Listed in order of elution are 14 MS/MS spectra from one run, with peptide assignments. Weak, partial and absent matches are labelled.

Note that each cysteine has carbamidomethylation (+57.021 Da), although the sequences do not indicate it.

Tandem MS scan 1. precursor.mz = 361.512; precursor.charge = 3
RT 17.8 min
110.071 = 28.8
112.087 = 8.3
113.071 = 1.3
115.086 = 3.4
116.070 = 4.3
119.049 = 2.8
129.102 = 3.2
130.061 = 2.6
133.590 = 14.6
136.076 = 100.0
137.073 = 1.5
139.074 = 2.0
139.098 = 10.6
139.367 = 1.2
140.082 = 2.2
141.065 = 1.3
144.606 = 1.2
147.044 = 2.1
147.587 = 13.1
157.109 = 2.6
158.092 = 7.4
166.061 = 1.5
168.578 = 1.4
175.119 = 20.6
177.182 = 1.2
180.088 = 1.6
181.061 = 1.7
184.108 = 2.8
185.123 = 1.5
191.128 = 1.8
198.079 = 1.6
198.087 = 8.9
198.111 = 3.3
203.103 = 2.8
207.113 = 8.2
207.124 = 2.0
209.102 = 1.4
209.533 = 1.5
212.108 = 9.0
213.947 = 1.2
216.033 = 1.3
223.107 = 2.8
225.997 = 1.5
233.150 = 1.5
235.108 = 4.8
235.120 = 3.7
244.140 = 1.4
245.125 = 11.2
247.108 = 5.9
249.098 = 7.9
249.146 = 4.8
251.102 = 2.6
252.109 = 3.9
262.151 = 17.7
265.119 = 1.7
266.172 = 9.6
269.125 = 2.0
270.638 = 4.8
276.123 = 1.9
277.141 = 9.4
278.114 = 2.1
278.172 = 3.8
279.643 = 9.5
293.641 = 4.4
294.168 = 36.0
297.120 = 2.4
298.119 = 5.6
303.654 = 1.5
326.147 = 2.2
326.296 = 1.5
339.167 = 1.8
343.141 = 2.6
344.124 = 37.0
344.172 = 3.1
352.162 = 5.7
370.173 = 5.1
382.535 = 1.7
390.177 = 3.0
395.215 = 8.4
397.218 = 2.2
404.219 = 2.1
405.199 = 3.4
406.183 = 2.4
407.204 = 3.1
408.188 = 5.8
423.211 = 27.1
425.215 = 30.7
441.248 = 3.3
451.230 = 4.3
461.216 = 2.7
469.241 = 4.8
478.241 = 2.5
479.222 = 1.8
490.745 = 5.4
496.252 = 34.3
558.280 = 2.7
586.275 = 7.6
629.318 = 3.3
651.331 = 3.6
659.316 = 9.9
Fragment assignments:
175.119 y1
262.151 y2
425.215 y3
496.252 y4
659.316 y5
294.168 b2
147.587 b2 2+
423.211 b3
212.108 b3 2+
586.275 b4
293.641 b4 2+
157.109 y1-H2O
158.092 y1-NH3
244.140 y2-H2O
245.125 y2-NH3
407.204 y3-H2O
408.188 y3-NH3
478.241 y4-H2O
479.222 y4-NH3
277.141 b2-NH3
139.074 b2-NH3 2+
405.199 b3-H2O
406.183 b3-NH3
203.103 b3-H2O 2+
266.172 a2
395.215 a3
558.280 a4
207.113 internal YA-CO
223.107 internal YS-CO
235.108 internal YA
251.102 internal YS
110.071 immonium H
112.087 immonium R-NH3
136.076 immonium Y
Ranked matches:
1. RHEYAYSR picked at isotope +1 (0.99)

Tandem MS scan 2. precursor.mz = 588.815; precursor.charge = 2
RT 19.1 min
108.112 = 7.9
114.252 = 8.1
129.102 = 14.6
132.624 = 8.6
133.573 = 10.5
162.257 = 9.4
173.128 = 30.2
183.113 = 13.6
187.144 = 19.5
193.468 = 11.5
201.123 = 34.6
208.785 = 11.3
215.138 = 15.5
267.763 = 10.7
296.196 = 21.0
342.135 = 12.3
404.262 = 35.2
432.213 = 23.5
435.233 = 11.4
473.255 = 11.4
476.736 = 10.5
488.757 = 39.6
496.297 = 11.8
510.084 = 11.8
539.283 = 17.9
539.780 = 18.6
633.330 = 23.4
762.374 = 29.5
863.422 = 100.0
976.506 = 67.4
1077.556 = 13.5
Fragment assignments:
404.262 y3
633.330 y5
762.374 y6
863.422 y7
432.213 y7 2+
976.506 y8
488.757 y8 2+
1077.556 y9
539.283 y9 2+
201.123 b2
183.113 b2-H2O
296.196 b3-H2O
173.128 a2
187.144 internal TL-CO
215.138 internal TL
539.780 y9 2+ M+1
Ranked matches:
1. VTLTENN[Deamidated]KTR (0.90)
2. VTLTEN[Deamidated]NKTR (0.05)
Same sequence; the site is what is uncertain.

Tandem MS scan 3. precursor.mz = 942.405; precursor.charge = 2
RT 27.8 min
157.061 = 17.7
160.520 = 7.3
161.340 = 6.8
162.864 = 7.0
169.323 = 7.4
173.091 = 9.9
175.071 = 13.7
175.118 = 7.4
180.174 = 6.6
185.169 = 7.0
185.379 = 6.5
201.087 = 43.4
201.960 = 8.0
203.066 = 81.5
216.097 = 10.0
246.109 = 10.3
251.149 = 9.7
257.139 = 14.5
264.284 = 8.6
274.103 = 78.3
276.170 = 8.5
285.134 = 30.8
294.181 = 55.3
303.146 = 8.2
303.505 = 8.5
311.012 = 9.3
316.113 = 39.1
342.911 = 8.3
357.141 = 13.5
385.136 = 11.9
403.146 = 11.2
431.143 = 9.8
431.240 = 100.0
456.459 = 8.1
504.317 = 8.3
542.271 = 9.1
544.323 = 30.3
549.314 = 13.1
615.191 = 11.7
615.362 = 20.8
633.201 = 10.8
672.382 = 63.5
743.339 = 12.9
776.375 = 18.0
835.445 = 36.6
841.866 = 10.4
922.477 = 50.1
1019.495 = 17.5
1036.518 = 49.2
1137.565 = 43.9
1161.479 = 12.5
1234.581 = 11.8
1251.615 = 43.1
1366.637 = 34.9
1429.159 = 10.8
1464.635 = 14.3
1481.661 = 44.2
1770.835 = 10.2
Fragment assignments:
294.181 y2
431.240 y3
544.323 y4
615.362 y5
672.382 y6
835.445 y7
922.477 y8
1036.518 y9
1137.565 y10
1251.615 y11
1366.637 y12
1481.661 y13
203.066 b2
274.103 b3
403.146 b4
633.201 b6
276.170 y2-H2O
1019.495 y9-NH3
1234.581 y11-NH3
1464.635 y13-NH3
385.136 b4-H2O
615.191 b6-H2O
175.071 a2
246.109 a3
173.091 internal AE-CO
201.087 internal AE
216.097 internal NT
251.149 internal LH
257.139 internal HF-CO
285.134 internal HF
316.113 internal DAE
431.143 internal DAED
Ranked matches:
1. SDAEDDNTNSYGALHFK (0.99)

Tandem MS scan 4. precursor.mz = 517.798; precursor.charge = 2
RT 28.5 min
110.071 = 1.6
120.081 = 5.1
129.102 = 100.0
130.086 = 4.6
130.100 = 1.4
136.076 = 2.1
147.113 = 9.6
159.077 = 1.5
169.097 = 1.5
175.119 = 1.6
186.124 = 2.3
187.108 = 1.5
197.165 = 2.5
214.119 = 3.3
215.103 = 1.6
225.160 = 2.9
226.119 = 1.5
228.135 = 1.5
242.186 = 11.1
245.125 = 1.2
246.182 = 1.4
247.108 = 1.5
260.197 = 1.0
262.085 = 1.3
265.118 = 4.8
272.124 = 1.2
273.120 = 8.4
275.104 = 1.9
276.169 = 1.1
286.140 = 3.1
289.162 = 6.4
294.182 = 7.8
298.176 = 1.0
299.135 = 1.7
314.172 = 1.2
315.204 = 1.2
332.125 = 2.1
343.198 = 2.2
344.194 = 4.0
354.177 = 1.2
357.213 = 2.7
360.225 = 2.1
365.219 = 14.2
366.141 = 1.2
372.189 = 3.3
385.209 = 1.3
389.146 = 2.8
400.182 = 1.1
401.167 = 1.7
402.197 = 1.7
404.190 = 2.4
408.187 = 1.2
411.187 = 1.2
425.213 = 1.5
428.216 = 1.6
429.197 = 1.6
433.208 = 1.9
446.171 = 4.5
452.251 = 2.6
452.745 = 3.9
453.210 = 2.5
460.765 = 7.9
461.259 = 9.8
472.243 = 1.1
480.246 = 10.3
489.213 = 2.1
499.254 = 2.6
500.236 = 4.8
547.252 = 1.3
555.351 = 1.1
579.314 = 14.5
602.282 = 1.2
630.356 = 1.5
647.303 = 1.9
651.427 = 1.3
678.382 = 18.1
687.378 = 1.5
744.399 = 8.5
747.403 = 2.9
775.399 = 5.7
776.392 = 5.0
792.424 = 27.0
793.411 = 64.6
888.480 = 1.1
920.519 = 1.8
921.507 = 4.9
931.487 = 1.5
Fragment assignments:
147.113 y1
294.182 y2
365.219 y3
480.246 y4
579.314 y5
678.382 y6
793.411 y7
921.507 y8
461.259 y8 2+
242.186 b2
357.213 b3
555.351 b5
888.480 b8
129.102 y1-H2O
130.086 y1-NH3
276.169 y2-H2O
775.399 y7-H2O
452.251 y8-H2O 2+
452.745 y8-NH3 2+
225.160 b2-NH3
187.108 internal N[Deamidated]V-CO
215.103 internal N[Deamidated]V
286.140 internal VDA
314.172 internal N[Deamidated]VV
343.198 internal KN[Deamidated]V
385.209 internal VVDA
429.197 internal N[Deamidated]VVD
433.208 internal VDAF
120.081 immonium F
Ranked matches:
1. LKN[Deamidated]VVDAFK (0.99)

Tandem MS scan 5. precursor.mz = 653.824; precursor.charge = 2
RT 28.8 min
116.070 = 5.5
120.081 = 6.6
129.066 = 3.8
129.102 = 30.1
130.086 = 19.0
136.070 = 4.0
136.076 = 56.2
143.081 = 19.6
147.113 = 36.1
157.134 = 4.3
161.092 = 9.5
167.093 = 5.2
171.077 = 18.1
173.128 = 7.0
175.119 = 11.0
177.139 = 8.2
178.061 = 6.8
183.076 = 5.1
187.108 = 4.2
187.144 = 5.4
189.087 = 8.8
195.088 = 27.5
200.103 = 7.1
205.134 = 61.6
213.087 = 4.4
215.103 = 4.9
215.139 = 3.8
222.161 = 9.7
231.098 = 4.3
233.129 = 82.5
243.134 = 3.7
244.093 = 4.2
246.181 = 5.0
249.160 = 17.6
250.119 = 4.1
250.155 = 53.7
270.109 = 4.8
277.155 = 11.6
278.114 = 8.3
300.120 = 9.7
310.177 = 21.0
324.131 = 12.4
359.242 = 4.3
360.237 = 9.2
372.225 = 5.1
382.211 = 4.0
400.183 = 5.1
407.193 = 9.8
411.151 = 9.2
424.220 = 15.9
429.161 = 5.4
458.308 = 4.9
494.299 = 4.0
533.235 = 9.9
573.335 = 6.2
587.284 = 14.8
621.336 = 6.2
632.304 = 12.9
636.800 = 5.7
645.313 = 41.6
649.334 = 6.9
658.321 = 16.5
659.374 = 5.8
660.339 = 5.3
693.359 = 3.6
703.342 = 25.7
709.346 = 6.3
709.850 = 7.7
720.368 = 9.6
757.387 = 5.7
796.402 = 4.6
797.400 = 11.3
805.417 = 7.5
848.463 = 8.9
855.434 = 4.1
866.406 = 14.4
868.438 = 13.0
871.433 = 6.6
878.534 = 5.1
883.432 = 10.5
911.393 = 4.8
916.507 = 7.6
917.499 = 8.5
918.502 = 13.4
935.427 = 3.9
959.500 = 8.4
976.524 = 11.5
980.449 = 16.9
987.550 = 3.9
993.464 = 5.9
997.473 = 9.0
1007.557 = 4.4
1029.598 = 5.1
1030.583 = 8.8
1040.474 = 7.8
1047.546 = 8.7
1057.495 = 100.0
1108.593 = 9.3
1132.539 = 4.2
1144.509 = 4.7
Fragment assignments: none
Ranked matches: unidentified

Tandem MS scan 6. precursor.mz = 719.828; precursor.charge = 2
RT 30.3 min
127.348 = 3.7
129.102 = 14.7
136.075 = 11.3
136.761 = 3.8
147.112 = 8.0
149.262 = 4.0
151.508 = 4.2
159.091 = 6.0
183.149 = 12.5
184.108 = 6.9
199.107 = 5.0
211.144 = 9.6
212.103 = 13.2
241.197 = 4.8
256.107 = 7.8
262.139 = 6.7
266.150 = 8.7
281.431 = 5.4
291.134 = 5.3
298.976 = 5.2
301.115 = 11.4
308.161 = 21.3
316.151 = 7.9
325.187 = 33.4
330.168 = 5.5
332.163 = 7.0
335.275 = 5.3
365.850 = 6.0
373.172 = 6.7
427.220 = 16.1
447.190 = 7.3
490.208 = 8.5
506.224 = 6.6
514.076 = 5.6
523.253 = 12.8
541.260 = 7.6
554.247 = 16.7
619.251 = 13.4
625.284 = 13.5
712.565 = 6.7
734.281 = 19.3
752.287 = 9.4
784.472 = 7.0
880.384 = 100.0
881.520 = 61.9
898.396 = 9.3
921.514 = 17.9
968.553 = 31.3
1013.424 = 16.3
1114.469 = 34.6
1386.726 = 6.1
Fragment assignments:
147.112 y1
262.139 y2
554.247 y4
625.284 y5
898.396 y7
1013.424 y8
1114.469 y9
212.103 b2
325.187 b3
541.260 b5
129.102 y1-H2O
373.172 y3-H2O
880.384 y7-H2O
308.161 b3-NH3
523.253 b5-H2O
184.108 a2
183.149 internal PI-CO
211.144 internal PI
330.168 internal ITD
427.220 internal PITD
136.075 immonium Y
159.091 immonium W
Ranked matches:
1. NPITDW[Oxidation]AAYEDK (0.75)

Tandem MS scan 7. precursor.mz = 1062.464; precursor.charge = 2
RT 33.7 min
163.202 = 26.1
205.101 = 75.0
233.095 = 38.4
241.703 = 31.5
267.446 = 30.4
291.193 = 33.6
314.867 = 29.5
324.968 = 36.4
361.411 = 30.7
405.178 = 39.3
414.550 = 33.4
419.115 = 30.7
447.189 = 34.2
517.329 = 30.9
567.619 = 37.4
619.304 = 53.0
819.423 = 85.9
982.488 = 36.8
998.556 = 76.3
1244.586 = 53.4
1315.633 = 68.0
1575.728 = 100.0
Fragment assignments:
619.304 y5
819.423 y7
982.488 y8
1244.586 y10
1315.633 y11
1575.728 y13
233.095 b2
205.101 a2
447.189 internal PYAD
Ranked matches:
1. TMDSNPYADFYSINDDKK (0.90)

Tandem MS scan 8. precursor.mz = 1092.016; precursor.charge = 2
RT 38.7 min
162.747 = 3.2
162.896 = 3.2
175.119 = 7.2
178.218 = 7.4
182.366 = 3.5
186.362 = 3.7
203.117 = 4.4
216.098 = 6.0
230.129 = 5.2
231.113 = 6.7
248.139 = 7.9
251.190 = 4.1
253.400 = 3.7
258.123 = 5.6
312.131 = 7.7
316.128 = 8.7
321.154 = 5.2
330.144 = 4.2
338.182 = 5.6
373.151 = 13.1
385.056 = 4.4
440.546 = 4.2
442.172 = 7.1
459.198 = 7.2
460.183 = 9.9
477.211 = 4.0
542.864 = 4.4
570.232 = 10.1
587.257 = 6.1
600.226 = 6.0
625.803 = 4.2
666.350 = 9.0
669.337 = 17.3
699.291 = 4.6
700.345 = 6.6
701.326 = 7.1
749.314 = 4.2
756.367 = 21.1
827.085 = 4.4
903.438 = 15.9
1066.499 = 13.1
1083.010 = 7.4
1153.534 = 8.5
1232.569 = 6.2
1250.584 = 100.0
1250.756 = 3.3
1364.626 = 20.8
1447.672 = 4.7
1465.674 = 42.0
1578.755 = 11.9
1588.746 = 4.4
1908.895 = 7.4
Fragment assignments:
175.119 y1
338.182 y2
669.337 y5
756.367 y6
903.438 y7
1066.499 y8
1153.534 y9
1250.584 y10
1364.626 y11
1465.674 y12
1578.755 y13
477.211 b5
321.154 y2-NH3
1232.569 y10-H2O
1447.672 y12-H2O
258.123 b2-H2O
316.128 b3-NH3
373.151 b4-NH3
459.198 b5-H2O
460.183 b5-NH3
587.257 b6-H2O
700.345 b7-H2O
701.326 b7-NH3
248.139 a2
1083.010 parent-H2O 2+
216.098 internal SQ
Ranked matches:
1. QFGGSQITNPSYFSPAYYR (0.99)

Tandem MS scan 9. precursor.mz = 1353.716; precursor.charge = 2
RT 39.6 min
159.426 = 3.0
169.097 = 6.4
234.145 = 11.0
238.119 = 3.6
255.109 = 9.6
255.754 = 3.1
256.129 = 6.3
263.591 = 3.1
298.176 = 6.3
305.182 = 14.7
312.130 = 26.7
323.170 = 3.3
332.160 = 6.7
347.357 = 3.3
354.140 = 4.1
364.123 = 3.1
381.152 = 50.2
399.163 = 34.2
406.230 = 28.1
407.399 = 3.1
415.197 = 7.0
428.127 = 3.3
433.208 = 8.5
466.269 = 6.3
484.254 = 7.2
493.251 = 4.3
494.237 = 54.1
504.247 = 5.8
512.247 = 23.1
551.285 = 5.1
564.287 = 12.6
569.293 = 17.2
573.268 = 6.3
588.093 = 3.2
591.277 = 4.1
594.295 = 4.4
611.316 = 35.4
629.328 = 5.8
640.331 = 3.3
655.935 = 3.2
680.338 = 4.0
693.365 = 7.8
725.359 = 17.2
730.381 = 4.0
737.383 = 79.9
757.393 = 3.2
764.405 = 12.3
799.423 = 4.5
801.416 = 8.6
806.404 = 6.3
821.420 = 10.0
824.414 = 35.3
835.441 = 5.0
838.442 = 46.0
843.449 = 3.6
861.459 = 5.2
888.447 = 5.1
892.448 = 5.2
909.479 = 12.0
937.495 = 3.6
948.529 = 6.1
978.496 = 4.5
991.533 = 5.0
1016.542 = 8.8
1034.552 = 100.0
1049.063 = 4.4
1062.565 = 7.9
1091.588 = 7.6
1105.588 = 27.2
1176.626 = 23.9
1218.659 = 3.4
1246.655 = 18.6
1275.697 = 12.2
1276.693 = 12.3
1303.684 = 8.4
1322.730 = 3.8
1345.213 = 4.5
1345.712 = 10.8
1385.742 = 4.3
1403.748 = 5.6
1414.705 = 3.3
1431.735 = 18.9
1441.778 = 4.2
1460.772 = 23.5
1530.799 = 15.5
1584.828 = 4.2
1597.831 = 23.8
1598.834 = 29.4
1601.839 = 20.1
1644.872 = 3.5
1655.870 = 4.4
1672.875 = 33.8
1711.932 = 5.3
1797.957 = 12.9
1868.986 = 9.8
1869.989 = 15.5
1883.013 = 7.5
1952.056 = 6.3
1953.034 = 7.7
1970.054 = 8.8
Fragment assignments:
234.145 y2
305.182 y3
406.230 y4
569.293 y5
640.331 y6
737.383 y7
824.414 y8
937.495 y9
1034.552 y10
1105.588 y11
1176.626 y12
1275.697 y13
1403.748 y14
1460.772 y15
1597.831 y16
799.423 y16 2+
1797.957 y18
1868.986 y19
991.533 y20 2+
255.109 b3
312.130 b4
399.163 b5
512.247 b6
611.316 b7
725.359 b8
838.442 b9
909.479 b10
1246.655 b13
1303.684 b14
1431.735 b15
1530.799 b16
1601.839 b17
801.416 b17 2+
1672.875 b18
1883.013 b20
1970.054 b21
551.285 y5-H2O
806.404 y8-H2O
1016.542 y10-H2O
1385.742 y14-H2O
381.152 b5-H2O
494.237 b6-H2O
821.420 b9-NH3
892.448 b10-NH3
978.496 b11-H2O
1091.588 b12-H2O
1414.705 b15-NH3
757.393 b16-NH3 2+
1953.034 b21-NH3
484.254 a6
1218.659 a13
1644.872 a18
1345.213 parent-NH3 2+
169.097 internal AP
238.119 internal SPA-H2O
256.129 internal SPA
298.176 internal PLS
332.160 internal PAY
433.208 internal PAYT
466.269 internal PLSPA
504.247 internal PAYTA
591.277 internal PAYTAS
629.328 internal PLSPAY
1276.693 y13 M+1
1345.712 parent-NH3 2+ M+1
1598.834 y16 M+1
1869.989 y19 M+1
Ranked matches:
1. [Delta:H(2)C(2)]-NGGGSIVNIASIHGQVAAPLSPAYTASK (0.90)

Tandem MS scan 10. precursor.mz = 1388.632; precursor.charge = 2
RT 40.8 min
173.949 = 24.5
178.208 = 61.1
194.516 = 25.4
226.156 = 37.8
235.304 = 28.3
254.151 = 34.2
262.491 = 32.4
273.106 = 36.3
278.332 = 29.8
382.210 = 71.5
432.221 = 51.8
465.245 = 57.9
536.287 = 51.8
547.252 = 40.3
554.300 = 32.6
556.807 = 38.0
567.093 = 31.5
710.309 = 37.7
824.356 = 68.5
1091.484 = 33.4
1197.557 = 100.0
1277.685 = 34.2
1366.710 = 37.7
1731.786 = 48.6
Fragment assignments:
432.221 y4
547.252 y5
710.309 y6
824.356 y7
1197.557 y10
254.151 b2
382.210 b3
554.300 b5
465.245 b4-H2O
536.287 b5-H2O
226.156 a2
Ranked matches:
1. [Delta:H(2)C(2)]-NLQTASM[Oxidation]ASVTSMTNPLYNYDGNNK (0.35)

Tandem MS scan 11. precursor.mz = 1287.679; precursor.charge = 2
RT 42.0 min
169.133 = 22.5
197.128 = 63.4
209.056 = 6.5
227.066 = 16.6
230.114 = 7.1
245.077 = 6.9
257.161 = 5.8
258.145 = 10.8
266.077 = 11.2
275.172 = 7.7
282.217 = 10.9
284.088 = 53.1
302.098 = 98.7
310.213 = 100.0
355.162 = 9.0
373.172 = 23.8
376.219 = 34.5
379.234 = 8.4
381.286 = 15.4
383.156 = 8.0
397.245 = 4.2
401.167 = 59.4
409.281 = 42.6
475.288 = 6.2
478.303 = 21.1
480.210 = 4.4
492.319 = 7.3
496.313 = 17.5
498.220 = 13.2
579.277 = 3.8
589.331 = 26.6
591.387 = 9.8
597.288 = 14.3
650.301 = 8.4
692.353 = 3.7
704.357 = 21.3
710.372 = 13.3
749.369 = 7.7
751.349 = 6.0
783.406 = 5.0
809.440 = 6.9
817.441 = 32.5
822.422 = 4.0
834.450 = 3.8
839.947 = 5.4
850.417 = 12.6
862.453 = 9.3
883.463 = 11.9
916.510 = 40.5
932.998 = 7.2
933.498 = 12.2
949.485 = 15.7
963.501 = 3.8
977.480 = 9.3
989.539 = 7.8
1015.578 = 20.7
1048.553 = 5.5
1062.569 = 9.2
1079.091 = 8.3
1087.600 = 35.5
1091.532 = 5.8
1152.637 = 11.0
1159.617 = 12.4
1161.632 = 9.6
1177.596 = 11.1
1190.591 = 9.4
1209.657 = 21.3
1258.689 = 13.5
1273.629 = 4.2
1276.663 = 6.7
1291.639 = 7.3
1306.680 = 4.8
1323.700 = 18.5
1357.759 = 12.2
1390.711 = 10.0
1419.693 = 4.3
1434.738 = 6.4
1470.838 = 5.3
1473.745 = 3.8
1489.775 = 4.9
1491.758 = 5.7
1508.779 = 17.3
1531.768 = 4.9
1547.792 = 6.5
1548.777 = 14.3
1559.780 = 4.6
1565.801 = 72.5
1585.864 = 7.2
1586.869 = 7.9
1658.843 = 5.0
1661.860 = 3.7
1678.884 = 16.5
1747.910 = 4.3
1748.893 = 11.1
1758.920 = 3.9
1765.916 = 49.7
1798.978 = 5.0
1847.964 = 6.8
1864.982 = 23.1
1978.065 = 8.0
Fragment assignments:
275.172 y2
376.219 y3
475.288 y4
589.331 y5
704.357 y6
817.441 y7
916.510 y8
1015.578 y9
1152.637 y10
1209.657 y11
1323.700 y12
1508.779 y14
1565.801 y15
783.406 y15 2+
1678.884 y16
839.947 y16 2+
1765.916 y17
883.463 y17 2+
1864.982 y18
932.998 y18 2+
1978.065 y19
989.539 y19 2+
1087.600 y21 2+
245.077 b2
302.098 b3
401.167 b4
498.220 b5
597.288 b6
710.372 b7
809.440 b8
1559.780 b16
1658.843 b17
257.161 y2-H2O
258.145 y2-NH3
1306.680 y12-NH3
1434.738 y13-NH3
1491.758 y14-NH3
1547.792 y15-H2O
1548.777 y15-NH3
1661.860 y16-NH3
1747.910 y17-H2O
1748.893 y17-NH3
1847.964 y18-NH3
1079.091 y21-NH3 2+
227.066 b2-H2O
284.088 b3-H2O
383.156 b4-H2O
480.210 b5-H2O
579.277 b6-H2O
373.172 a4
169.133 internal VP-CO
197.128 internal VP
230.114 internal TQ
310.213 internal PVI
409.281 internal VPVI
496.313 internal PVIVS
933.498 y18 2+ M+1
Ranked matches:
1. [Acetyl]-DSGVPVIVSIGGQNGHVVLDNVTQK (0.90)

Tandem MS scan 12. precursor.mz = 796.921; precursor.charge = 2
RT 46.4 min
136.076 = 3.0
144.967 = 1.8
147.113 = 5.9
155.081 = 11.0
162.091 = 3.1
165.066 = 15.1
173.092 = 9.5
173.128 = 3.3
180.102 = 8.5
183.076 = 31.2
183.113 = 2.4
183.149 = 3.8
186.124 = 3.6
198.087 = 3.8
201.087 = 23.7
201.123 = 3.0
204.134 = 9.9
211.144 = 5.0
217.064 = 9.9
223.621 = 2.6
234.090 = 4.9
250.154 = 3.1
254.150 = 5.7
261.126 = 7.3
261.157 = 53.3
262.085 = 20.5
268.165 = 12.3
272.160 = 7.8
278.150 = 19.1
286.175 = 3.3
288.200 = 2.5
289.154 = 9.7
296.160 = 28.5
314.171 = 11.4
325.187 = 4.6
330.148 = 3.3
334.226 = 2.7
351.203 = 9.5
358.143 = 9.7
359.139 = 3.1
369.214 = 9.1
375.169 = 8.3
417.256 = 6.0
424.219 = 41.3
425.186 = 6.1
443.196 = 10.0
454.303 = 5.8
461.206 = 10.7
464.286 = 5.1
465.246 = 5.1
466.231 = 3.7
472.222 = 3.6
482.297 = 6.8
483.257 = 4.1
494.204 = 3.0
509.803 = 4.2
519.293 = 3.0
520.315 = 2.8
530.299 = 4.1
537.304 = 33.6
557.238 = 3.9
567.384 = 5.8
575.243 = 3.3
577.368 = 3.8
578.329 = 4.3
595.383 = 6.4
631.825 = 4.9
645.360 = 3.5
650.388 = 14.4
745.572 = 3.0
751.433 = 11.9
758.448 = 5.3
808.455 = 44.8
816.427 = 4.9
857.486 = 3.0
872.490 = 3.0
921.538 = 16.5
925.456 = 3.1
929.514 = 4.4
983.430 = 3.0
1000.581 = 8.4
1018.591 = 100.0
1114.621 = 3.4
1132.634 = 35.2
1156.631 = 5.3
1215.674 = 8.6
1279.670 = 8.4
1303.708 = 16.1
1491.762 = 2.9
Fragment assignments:
147.113 y1
204.134 y2
261.157 y3
424.219 y4
537.304 y5
650.388 y6
751.433 y7
808.455 y8
921.538 y9
1018.591 y10
509.803 y10 2+
1132.634 y11
1279.670 y12
201.087 b2
314.171 b3
461.206 b4
575.243 b5
186.124 y2-H2O
1000.581 y10-H2O
1114.621 y11-H2O
1215.674 y12-CH4SO
631.825 y12-NH3 2+
183.076 b2-H2O
296.160 b3-H2O
443.196 b4-H2O
557.238 b5-H2O
173.092 a2
286.175 a3
173.128 internal SI-CO
183.113 internal SI-H2O
183.149 internal PL-CO
201.123 internal SI
211.144 internal PL
234.090 internal M[Oxidation]N-CO
254.150 internal LGT-H2O
261.126 internal IM[Oxidation]
262.085 internal M[Oxidation]N
268.165 internal PLG
272.160 internal LGT
325.187 internal NPL
359.139 internal M[Oxidation]NP
369.214 internal PLGT
375.169 internal IM[Oxidation]N
472.222 internal IM[Oxidation]NP
482.297 internal PLGTI
595.383 internal PLGTIL
136.076 immonium Y
Ranked matches:
1. [Acetyl]-ASIM[Oxidation]NPLGTILYGGK (0.70)

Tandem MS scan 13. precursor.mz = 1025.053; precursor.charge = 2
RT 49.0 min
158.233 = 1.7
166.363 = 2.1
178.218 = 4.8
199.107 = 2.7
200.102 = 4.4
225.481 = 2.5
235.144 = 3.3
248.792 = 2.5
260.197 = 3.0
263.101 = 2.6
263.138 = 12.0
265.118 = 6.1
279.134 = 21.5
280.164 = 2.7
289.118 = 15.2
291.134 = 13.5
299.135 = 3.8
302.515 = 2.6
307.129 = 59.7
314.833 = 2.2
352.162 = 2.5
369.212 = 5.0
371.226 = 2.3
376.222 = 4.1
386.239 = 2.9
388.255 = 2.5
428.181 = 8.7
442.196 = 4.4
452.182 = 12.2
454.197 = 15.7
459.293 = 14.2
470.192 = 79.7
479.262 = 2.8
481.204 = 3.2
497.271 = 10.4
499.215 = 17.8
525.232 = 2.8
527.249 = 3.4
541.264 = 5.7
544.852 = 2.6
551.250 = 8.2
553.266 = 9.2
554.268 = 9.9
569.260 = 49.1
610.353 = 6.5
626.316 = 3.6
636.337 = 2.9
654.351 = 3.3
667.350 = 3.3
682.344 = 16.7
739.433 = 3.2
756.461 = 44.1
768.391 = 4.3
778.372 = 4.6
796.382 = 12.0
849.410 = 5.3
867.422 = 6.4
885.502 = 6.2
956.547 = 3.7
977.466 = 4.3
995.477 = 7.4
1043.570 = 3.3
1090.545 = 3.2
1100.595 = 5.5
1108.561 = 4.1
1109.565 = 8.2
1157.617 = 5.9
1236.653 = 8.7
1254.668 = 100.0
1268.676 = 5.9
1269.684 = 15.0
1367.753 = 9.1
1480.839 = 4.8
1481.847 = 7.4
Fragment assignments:
260.197 y2
388.255 y3
459.293 y4
756.461 y7
885.502 y8
956.547 y9
1043.570 y10
1100.595 y11
1157.617 y12
1254.668 y13
1367.753 y14
1480.839 y15
307.129 b2
470.192 b3
569.260 b4
682.344 b5
371.226 y3-NH3
739.433 y7-NH3
1236.653 y13-H2O
289.118 b2-H2O
452.182 b3-H2O
551.250 b4-H2O
279.134 a2
442.196 a3
541.264 a4
654.351 a5
199.107 internal PT
200.102 internal AQ
235.144 internal YV-CO
263.138 internal YV
299.135 internal PGGS
369.212 internal PTVA
376.222 internal YVL
497.271 internal PTVAQ
499.215 internal PGGSAE
610.353 internal PTVAQI
1481.847 y15 M+1
Ranked matches:
1. [Acetyl]-TYYVLLPGGSAEPTVAQIK (0.90)

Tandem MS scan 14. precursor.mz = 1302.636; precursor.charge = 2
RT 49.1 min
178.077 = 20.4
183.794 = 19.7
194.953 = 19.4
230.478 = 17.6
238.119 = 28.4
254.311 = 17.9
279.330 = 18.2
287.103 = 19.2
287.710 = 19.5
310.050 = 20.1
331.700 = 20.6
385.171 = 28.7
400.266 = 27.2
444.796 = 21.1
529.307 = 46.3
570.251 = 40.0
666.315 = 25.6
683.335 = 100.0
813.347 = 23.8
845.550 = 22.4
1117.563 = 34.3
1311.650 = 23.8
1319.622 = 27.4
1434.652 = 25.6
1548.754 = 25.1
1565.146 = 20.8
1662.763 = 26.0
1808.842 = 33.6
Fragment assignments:
400.266 y3
529.307 y4
1117.563 y10
1319.622 y12
1434.652 y13
1808.842 y16
385.171 b3
570.251 b5
683.335 b6
238.119 b2-H2O
Ranked matches:
1. [Acetyl]-VNEANLIFNIDSDLMTGADEPKR (0.40)

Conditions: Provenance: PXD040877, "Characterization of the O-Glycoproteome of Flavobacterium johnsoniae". Source species: Flavobacterium johnsoniae UW101. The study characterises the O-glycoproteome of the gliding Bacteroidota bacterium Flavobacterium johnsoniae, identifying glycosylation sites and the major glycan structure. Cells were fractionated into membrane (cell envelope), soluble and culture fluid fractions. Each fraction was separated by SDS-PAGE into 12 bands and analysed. Sample conditions: strain: UW101; extract: SDS-PAGE gel bands, trypsin digest. Digestion enzyme: trypsin. Instrument used: Orbitrap Fusion Lumos.